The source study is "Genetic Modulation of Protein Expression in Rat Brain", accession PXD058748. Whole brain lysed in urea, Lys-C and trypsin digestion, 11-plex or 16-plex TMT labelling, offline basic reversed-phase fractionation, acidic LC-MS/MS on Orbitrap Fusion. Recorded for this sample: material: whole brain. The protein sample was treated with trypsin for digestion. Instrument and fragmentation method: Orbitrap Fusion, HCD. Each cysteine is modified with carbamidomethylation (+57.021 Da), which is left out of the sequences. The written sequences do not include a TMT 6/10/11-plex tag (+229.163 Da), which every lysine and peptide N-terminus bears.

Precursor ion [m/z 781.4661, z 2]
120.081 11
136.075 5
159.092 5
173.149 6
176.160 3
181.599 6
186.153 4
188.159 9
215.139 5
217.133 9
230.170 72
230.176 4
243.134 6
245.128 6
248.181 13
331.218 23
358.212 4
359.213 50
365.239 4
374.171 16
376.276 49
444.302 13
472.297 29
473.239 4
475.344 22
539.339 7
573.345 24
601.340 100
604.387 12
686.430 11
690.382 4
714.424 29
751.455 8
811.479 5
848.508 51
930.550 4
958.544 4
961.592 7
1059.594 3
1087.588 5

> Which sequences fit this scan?
ELELPFEVK, secure

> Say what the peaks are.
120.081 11 imm(F)
136.075 5 none
159.092 5 none
173.149 6 none
176.160 3 none
181.599 6 none
186.153 4 none
188.159 9 none
215.139 5 int. LE-28
217.133 9 int. PF-28
230.170 72 intact tag
230.176 4 none
243.134 6 int. LE
245.128 6 int. PF
248.181 13 none
331.218 23 a1
358.212 4 int. LPF
359.213 50 b1
365.239 4 none
374.171 16 int. PFE
376.276 49 y1
444.302 13 a2
472.297 29 b2
473.239 4 int. PFEV
475.344 22 y2
539.339 7 none
573.345 24 a3
601.340 100 b3
604.387 12 y3
686.430 11 a4
690.382 4 none
714.424 29 b4
751.455 8 y4
811.479 5 b5
848.508 51 y5
930.550 4 a6
958.544 4 b6
961.592 7 y6
1059.594 3 a7
1087.588 5 b7

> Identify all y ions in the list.
y1, y2, y3, y4, y5 and y6.